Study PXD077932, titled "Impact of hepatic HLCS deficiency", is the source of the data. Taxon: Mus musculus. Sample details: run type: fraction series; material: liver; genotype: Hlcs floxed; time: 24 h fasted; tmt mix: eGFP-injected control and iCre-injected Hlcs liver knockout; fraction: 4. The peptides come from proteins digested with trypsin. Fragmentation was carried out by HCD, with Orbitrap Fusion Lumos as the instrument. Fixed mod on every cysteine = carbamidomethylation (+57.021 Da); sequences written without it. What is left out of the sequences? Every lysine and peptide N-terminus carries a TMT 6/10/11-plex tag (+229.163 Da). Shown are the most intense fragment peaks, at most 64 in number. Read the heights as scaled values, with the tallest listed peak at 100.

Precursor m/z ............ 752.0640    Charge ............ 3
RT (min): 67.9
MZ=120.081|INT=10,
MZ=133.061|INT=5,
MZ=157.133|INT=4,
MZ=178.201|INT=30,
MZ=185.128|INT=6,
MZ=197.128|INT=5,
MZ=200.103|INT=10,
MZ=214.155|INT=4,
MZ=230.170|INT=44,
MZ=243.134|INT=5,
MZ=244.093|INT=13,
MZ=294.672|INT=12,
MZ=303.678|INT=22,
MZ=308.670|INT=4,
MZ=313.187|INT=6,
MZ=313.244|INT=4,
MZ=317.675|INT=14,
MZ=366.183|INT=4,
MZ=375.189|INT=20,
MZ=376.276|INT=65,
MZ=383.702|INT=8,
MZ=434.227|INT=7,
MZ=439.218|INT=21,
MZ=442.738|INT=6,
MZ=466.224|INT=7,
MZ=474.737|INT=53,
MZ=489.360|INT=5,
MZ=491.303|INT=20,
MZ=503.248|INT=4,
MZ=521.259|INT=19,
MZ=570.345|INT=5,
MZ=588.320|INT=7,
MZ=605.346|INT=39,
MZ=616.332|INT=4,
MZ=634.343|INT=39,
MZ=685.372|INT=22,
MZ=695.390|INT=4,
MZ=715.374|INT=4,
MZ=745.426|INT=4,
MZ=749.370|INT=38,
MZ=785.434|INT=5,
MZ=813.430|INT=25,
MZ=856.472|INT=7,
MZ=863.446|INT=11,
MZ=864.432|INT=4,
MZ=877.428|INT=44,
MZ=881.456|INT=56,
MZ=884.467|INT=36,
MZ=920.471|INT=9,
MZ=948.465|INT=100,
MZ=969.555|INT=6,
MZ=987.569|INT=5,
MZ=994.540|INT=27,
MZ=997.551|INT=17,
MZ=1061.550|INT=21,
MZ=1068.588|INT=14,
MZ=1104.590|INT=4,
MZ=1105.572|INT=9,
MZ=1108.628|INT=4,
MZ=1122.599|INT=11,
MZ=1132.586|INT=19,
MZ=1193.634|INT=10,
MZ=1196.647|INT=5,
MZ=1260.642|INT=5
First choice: GM[Oxidation]SIDQALAQLEFNDK
Probability correct: 99%
Theoretical neutral mass: 2253.1717 Da; Explained intensity: 75%; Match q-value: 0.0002; Measured neutral mass: 2253.170 Da
Peak annotations: 120.081 = immonium F | 157.133 = int(AL-CO) | 185.128 = int(AL) | 200.103 = int(QA) | 230.170 = cleaved tag | 243.134 = int(LE) | 244.093 = int(DQ) | 313.187 = int(QAL) | 376.276 = y1+ | 434.227 = b2+ | 491.303 = y2+ | 503.248 = b3-H2O+ | 521.259 = b3+ | 570.345 = b4-CH4SO+ | 588.320 = y3-NH3+ | 605.346 = y3+ | 616.332 = b4-H2O+ | 634.343 = b4+ | 685.372 = b5-CH4SO+ | 749.370 = b5+ | 813.430 = b6-CH4SO+ | 863.446 = y5-H2O+ | 864.432 = y5-NH3+ | 877.428 = b6+ | 881.456 = y5+ | 884.467 = b7-CH4SO+ | 920.471 = a7+ | 948.465 = b7+ | 994.540 = y6+ | 997.551 = b8-CH4SO+ | 1061.550 = b8+ | 1068.588 = b9-CH4SO+ | 1104.590 = y7-H2O+ | 1105.572 = y7-NH3+ | 1122.599 = y7+ | 1132.586 = b9+ | 1193.634 = y8+ | 1196.647 = b10-CH4SO+ | 1260.642 = b10+